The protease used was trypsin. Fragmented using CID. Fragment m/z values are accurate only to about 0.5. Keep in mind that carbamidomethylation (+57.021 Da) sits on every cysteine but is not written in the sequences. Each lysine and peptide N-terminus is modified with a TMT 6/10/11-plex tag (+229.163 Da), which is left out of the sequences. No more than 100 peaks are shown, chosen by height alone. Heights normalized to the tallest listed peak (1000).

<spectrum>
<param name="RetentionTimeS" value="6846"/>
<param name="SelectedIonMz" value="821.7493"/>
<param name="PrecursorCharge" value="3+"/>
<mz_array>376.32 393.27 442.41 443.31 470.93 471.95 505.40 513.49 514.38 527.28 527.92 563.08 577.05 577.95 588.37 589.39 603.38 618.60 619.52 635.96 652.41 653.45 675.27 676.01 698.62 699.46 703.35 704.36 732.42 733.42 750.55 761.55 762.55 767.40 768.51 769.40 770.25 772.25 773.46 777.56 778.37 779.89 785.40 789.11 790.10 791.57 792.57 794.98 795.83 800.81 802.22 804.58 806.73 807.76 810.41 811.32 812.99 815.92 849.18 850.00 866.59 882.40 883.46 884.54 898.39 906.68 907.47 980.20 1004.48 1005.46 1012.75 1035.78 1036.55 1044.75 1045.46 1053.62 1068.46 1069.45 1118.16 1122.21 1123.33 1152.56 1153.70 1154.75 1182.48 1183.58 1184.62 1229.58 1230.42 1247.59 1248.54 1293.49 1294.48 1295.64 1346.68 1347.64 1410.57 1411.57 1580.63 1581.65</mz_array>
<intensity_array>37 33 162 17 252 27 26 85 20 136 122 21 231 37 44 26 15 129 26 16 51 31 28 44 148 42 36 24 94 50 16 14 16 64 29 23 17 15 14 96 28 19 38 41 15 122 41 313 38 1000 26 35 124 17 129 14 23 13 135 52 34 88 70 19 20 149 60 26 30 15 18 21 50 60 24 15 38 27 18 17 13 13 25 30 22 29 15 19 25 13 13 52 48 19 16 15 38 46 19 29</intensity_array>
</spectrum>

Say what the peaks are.
y_1 = 376.32; b_1 = 393.27; y_2 = 505.40; b_8^2 = 577.05; y_3 = 652.41; b_10^2 = 698.62; b_4 = 732.42; b_4 iso1 = 733.42; y_4 = 767.40; y_4 iso1 = 768.51; b_11^2 = 791.57; b_12^2 = 849.18; y_12^2 = 866.59; y_5 = 882.40; b_13^2 = 906.68; b_14^2 = 980.20; b_15^2 = 1044.75; y_6 = 1068.46; y_6 iso1 = 1069.45; y_7 = 1182.48

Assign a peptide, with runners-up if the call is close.
* YPIEHGIIT(fo)NWDDM(ox)EK | 0.90

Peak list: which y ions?
y1, y2, y3, y4, y5, y6, y7 and y12.

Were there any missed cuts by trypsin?
No.